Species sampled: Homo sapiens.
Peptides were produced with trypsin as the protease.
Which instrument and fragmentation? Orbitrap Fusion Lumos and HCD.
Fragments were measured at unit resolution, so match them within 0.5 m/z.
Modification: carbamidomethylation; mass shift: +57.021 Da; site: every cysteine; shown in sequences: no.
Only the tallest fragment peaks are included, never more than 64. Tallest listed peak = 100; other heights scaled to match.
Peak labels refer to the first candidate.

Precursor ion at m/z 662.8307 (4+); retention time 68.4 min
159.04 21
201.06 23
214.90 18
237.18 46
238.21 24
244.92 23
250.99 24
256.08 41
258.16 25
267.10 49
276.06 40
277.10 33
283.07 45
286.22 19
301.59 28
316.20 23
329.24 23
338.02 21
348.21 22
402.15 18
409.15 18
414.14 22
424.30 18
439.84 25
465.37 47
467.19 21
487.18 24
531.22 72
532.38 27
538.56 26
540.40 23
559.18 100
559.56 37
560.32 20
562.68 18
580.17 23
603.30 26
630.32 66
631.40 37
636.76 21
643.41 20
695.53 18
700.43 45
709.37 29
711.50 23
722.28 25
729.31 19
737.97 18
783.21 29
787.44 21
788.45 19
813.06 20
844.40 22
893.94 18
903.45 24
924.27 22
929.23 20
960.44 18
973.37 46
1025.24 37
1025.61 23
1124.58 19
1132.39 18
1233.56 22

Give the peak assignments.
| m/z | ion |
|---|---|
| 276.06 | y2 +EK |
| 559.18 | y4 +PW |
| 787.44 | y6 +VE |
| 924.27 | y7 +H |
| 1025.24 | y8 +T |
| 1124.58 | y9 +V |
| 700.43 | y11^2+ +FK |
| 903.45 | y14^2+ +EIY |
| 960.44 | y15^2+ +D |
| 402.15 | b3 +TYH |
| 531.22 | b4 +E |
| 630.32 | b5 +V |
| 729.31 | b6 +V |
| 844.40 | b7 +D |
| 973.37 | b8 +E |
| 487.18 | b8^2+ |
| 258.16 | y2-H2O |
| 237.18 | a2 |
| 159.04 | imm(W) |
| 532.38 | b4 13C |

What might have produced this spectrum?
1) TYHEVVDEIYFKVTHVEPWEK: 99%

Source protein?
Pre-mRNA-splicing factor 38B (PRPF38B, Q5VTL8), residues 81 to 101.

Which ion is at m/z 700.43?
The signal at m/z 700.43 corresponds to y11^2+, namely the last 11 residues (FKVTHVEPWEK), charge 2+.

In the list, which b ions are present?
b3, b4, b5, b6, b7 and b8.